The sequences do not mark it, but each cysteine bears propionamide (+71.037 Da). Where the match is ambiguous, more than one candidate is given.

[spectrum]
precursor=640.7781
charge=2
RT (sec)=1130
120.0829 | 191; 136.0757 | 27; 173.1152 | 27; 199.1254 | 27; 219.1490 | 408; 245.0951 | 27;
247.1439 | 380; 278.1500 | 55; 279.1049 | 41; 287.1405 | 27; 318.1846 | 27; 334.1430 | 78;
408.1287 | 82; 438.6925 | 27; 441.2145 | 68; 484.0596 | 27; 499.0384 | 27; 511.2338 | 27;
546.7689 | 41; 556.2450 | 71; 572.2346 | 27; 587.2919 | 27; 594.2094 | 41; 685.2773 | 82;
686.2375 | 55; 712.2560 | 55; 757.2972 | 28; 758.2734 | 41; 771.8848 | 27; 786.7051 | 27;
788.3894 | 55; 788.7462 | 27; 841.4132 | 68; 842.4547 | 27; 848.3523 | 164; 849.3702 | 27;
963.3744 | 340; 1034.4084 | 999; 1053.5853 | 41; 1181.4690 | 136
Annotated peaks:
m/z 278.1500: y2 +MK
m/z 441.2145: y3 +Y
m/z 556.2450: y4 +D
m/z 685.2773: y5 +E
m/z 848.3523: y6 +Y
m/z 963.3744: y7 +D
m/z 1034.4084: y8 +A
m/z 1181.4690: y9 +F
m/z 247.1439: b2 +VF
m/z 318.1846: b3 +A
m/z 334.1430: y5-H2O^2+
m/z 219.1490: a2
m/z 120.0829: imm(F)
m/z 136.0757: imm(Y)
Best match: VFADYEDYMK - 0.99
Modifications: none; Theoretical neutral mass: 1279.5431 Da; Mass error: -1.1 ppm; Matched intensity: 76%; Cleavages seen: 8 of 9; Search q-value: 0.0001; Measured neutral mass: 1279.542 Da; Order not shown by the fragments: M9-K10

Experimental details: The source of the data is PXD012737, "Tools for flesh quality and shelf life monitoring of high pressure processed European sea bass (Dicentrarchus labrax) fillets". This sample is of Dicentrarchus labrax origin. Recorded for this sample: run type: pooled QC. The sample was digested using trypsin. Acquisition was done on TripleTOF 5600.